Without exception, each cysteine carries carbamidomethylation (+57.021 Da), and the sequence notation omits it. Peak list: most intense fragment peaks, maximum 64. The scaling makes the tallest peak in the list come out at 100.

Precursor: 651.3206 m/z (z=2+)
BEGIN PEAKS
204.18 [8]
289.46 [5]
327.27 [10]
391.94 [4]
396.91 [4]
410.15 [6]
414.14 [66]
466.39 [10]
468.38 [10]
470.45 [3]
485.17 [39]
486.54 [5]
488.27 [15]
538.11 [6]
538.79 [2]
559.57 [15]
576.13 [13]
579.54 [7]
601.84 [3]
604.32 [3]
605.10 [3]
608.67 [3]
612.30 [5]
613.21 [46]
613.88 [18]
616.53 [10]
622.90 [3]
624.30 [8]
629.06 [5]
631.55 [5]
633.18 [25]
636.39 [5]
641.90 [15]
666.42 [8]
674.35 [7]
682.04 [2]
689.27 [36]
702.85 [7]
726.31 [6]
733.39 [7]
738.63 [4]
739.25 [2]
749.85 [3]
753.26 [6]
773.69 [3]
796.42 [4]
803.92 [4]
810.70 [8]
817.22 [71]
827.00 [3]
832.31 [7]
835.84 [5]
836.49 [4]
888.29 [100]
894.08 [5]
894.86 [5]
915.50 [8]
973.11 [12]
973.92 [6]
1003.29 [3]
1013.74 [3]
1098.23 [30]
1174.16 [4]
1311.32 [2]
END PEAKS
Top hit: VGCCVIGAAPLQG (strong)
Calculated monoisotopic mass: 1300.6268 Da
Precursor mass error: -0.1 ppm
Explained intensity: 49%
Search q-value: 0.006
Source protein: Superoxide dismutase [Cu-Zn] (Sod1, A0A8X6NF79)
Taxon: Nephila pilipes
Assignments: 414.14 y4 | 485.17 y5 | 613.21 y7 | 726.31 y8 | 576.13 b5 | 689.27 b6 | 817.22 b8 | 888.29 b9

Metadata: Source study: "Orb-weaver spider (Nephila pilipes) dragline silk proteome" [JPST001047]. Taxon: Nephila pilipes. Experimental condition: material: dragline silk. The protein sample was treated with trypsin for digestion. The instrument in this experiment was LTQ Orbitrap. Low-resolution MS/MS; allow 0.5 m/z on fragment masses.